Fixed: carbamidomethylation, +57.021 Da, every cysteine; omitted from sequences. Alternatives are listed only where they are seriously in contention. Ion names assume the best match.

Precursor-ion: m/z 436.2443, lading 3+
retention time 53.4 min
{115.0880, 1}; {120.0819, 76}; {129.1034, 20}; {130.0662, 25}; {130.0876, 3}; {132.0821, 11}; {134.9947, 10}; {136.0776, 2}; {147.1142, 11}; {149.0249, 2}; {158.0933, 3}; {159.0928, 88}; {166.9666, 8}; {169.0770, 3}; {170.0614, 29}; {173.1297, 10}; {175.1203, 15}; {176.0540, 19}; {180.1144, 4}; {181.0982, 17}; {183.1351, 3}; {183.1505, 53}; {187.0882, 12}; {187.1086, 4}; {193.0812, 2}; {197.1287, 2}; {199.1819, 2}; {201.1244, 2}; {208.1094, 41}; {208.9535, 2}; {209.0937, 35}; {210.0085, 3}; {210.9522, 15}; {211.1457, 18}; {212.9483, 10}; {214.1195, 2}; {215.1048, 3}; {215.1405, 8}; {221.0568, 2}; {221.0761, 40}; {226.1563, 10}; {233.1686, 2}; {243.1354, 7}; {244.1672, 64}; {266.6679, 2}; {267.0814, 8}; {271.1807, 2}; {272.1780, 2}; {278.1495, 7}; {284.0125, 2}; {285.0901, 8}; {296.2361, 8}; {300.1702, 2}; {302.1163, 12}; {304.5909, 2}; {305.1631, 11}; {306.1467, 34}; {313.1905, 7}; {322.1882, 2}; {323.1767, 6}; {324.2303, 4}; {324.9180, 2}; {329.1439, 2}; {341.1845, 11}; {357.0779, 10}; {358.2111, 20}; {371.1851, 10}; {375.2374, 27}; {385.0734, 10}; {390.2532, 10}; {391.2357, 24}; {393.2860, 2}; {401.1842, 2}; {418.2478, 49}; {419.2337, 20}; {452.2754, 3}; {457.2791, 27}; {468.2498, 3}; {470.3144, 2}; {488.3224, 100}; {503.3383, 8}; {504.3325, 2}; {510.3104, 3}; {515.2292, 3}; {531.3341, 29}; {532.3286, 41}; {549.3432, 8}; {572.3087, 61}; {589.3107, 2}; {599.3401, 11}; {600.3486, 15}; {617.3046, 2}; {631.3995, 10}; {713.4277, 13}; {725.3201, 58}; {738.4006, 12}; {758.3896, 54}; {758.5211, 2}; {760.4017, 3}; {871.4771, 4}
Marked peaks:
129.1034,y1-H2O
130.0876,y1-NH3
147.1142,y1
159.0928,imm W
208.1094,b2-H2O
209.0937,b2-NH3
226.1563,y2-H2O
244.1672,y2
305.1631,b3-H2O
306.1467,b3-NH3
323.1767,b3
324.2303,int(PLI)
341.1845,y3-NH3
358.2111,y3
371.1851,y6-NH3(2+)
401.1842,int(WDV)
418.2478,b4-H2O
419.2337,b4-NH3
457.2791,y4
510.3104,int(PLIW)
515.2292,int(WDVN)
531.3341,b5-H2O
549.3432,b5
572.3087,y5
758.3896,y6
871.4771,y7
ID: QPPLIWDVNPK
P(correct): 99%
Mods: none | Molecular formula: C62H95N15O16 | Precursor error: +2.3 ppm | Intensity explained: 42% | Backbone bonds with an ion: 8 of 10 | Protein match: CMP-N-acetylneuraminate-beta-galactosamide-alpha-2,3-sialyltransferase 4 (ST3GAL4, Q11206) | Measured neutral mass: 1305.711 Da | Residues whose order the peaks leave open: Q1-P3

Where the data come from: Source organism: Homo sapiens. Digestion protease: trypsin. Fragmented using HCD.